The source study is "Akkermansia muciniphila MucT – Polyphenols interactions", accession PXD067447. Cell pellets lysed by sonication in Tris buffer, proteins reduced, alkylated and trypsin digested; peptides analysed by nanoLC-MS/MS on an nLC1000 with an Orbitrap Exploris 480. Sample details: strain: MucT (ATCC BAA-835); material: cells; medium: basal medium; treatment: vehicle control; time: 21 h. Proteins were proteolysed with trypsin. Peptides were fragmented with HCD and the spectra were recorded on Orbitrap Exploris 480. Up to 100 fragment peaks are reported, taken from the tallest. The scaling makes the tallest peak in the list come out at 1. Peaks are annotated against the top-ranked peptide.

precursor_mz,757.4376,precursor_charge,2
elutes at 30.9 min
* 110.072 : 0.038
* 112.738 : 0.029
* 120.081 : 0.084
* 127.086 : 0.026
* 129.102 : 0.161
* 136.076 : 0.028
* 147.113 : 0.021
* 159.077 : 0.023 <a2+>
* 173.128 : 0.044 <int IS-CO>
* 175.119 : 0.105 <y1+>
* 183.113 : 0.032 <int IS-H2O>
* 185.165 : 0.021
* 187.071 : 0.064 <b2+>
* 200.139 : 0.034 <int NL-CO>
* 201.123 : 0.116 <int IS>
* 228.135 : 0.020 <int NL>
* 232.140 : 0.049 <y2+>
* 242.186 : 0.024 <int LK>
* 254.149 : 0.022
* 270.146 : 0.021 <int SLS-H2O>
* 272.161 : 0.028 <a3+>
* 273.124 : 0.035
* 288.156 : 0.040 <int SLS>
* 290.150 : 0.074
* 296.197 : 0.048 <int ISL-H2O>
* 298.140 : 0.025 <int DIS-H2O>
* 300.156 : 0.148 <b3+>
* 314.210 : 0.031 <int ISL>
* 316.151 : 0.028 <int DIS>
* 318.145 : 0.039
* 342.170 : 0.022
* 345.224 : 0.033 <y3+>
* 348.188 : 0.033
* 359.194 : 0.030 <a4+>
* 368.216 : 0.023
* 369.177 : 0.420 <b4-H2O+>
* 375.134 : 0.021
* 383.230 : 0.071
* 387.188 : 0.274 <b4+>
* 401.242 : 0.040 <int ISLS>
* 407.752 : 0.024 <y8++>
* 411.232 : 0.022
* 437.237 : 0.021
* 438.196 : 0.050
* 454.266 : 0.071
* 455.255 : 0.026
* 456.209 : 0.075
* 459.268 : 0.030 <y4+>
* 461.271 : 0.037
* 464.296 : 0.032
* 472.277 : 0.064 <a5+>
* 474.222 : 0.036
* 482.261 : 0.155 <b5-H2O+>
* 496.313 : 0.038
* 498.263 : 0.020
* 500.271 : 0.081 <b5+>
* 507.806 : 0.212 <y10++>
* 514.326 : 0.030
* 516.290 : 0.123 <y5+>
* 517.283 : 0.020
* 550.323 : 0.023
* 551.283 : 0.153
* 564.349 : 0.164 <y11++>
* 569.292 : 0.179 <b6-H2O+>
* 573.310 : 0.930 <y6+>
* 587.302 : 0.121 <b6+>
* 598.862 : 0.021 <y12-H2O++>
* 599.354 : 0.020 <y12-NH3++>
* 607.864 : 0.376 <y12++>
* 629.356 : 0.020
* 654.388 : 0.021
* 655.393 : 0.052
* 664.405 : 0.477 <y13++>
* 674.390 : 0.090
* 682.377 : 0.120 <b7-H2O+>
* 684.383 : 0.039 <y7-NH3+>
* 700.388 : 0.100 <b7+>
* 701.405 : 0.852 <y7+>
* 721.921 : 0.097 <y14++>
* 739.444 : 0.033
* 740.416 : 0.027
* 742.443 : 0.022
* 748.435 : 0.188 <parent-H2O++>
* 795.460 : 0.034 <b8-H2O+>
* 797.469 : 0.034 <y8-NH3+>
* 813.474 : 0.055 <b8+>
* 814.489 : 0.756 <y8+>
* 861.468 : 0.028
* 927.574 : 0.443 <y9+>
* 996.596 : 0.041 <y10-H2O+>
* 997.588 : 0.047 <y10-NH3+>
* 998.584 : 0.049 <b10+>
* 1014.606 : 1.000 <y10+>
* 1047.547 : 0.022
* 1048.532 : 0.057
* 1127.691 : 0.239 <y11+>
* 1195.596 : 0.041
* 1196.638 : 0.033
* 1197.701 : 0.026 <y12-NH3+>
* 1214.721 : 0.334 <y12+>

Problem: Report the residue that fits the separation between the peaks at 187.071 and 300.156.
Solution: The two peaks differ by 113.085; this matches leucine or isoleucine (L/I), residue mass 113.084.

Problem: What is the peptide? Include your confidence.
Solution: ADISLSLLKGGNLGR (prob. 99%)

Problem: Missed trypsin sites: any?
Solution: 1 altogether: after K9.